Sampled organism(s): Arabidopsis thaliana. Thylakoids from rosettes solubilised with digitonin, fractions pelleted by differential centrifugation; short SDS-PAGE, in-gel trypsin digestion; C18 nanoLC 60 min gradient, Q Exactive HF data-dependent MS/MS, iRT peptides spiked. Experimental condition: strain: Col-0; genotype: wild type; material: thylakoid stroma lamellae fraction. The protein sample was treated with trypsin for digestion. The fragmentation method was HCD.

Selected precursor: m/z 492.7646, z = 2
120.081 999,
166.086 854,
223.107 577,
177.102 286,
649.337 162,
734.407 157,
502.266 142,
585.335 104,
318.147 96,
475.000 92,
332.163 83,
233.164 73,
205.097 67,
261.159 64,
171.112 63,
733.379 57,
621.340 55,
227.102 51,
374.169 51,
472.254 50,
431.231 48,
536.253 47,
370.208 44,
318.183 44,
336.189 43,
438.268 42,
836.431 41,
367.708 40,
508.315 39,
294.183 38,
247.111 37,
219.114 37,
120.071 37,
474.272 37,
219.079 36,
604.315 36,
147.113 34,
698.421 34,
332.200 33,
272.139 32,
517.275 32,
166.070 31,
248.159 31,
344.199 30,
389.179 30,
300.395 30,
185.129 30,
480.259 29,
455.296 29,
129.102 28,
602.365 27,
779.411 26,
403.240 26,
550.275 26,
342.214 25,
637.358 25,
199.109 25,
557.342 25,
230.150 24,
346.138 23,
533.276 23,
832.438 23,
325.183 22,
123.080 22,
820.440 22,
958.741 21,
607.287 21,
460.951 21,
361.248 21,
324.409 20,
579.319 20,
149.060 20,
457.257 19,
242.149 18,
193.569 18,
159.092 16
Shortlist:
1. LAM[+15.9949]VAFLGF [0.99]
Molecular formula: C48H73N9O11S | Intensity explained: 65% | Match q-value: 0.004 | Observed mass: 983.515 Da | Peptide ends: one end was not made by the enzyme
Interpreted peaks: 120.081 is imm. F | 166.086 is y1 | 171.112 is int. VA | 185.129 is b2 | 205.097 is y2-H2O | 219.079 is int. AM[+15.9949] | 219.114 is int. AF | 223.107 is y2 | 233.164 is int. FL-CO | 247.111 is int. M[+15.9949]V | 261.159 is int. FL | 318.147 is int. AM[+15.9949]V | 318.183 is y3-H2O | 332.163 is b3 | 336.189 is y3 | 431.231 is b4 | 438.268 is b5-CH4SO | 474.272 is a5 | 502.266 is b5 | 585.335 is b6-CH4SO | 621.340 is a6 | 649.337 is b6 | 698.421 is b7-CH4SO